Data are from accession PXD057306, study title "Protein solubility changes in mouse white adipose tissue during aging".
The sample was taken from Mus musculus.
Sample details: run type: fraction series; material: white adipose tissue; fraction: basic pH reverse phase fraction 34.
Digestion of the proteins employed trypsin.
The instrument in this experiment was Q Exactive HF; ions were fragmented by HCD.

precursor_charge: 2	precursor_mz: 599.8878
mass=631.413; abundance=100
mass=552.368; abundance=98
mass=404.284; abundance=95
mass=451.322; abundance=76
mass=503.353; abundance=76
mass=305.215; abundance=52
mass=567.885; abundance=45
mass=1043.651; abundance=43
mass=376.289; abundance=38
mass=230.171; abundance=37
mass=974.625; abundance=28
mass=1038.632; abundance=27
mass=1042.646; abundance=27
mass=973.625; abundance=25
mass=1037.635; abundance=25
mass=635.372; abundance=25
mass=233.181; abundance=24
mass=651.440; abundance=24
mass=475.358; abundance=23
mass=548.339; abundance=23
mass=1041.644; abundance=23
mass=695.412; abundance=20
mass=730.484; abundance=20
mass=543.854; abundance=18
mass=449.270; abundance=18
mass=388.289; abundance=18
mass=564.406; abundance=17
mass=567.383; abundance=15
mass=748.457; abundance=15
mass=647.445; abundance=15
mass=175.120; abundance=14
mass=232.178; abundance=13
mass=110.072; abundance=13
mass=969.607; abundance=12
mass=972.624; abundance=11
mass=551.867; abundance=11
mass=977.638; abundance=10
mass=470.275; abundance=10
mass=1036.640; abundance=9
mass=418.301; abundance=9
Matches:
#1 [+304.2071]-GSLIVHIR: 0.90
Mods: a TMTpro tag on the N-terminus; Molecular formula: C48[13C]7H96N14[15N]2O13; Calculated monoisotopic mass: 1197.7518 Da; Precursor error: +7.7 ppm; Intensity explained: 8%; Order not shown by the fragments: G1-S2, L3-I7
Assigned peaks:
110.072 → Imm-H
175.120 → y1
305.215 → cleaved tag
449.270 → b2